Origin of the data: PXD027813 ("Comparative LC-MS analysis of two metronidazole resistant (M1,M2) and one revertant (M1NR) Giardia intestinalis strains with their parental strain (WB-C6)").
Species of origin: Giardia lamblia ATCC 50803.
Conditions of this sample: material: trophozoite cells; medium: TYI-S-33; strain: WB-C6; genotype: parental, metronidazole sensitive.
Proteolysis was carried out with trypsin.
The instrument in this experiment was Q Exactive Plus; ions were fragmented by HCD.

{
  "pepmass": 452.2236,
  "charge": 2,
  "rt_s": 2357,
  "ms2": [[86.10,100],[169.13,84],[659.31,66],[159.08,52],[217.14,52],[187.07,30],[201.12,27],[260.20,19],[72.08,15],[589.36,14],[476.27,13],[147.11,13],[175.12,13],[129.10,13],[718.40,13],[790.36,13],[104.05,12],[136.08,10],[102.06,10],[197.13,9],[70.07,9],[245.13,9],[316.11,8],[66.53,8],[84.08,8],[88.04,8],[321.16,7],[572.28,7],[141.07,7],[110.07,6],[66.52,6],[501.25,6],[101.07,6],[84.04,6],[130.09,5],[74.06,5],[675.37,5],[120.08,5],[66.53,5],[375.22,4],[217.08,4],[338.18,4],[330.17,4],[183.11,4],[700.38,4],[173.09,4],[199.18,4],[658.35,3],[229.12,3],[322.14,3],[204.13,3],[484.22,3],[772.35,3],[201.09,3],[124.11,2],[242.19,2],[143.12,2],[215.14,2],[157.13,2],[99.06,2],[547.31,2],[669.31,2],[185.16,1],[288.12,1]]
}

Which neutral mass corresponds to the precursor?
The neutral mass is 902.433 Da, from (m/z − 1.00728) × 2.

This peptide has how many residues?
Residues: 7.

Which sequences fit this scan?
* LMSAYYR - 0.99

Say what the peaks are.
86.10 (imm. L/I), 659.31 (y5), 217.14 (a2), 175.12 (y1), 790.36 (y6), 104.05 (imm. M), 136.08 (imm. Y), 245.13 (b2), 321.16 (y2-NH3), 572.28 (y4), 501.25 (y3), 338.18 (y2), 322.14 (int SAY), 484.22 (y3-NH3), 772.35 (y6-H2O)
Likely also present: DAEITDLK (2+), giving 147.11 (y1), 187.07 (b2), 260.20 (y2), 316.11 (b3), 375.22 (y3), 476.27 (y4), 589.36 (y5), 718.40 (y6)